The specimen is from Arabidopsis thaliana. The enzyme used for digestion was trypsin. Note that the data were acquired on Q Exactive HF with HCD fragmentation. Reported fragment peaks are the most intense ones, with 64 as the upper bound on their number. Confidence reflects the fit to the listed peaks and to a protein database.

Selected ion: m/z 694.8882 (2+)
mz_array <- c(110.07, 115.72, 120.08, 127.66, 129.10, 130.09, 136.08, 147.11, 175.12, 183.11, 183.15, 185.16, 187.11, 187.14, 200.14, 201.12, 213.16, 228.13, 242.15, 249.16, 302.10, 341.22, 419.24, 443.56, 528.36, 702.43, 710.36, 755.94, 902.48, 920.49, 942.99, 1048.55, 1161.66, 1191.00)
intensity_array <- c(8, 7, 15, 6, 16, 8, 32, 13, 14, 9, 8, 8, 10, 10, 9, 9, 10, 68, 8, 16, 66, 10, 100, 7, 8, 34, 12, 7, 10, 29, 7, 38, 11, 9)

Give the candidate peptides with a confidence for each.
LNLQW[+31.9898]GLIPFR
Certainty: 0.90

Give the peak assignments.
120.08 imm(F), 175.12 y1, 200.14 a2, 228.13 b2, 242.15 internal-LQ, 341.22 b3, 419.24 y3, 702.43 y6, 920.49 y7, 1048.55 y8, 1161.66 y9

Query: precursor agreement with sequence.
m/z calculated: 694.8879. Resulting error: +0.5 ppm.

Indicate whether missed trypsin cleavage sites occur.
Missed sites: 0.

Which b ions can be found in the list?
b2 and b3.

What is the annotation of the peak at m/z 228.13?
The peak at m/z 228.13 comes from b2, that is, the first 2 residues (LN), charge 1+.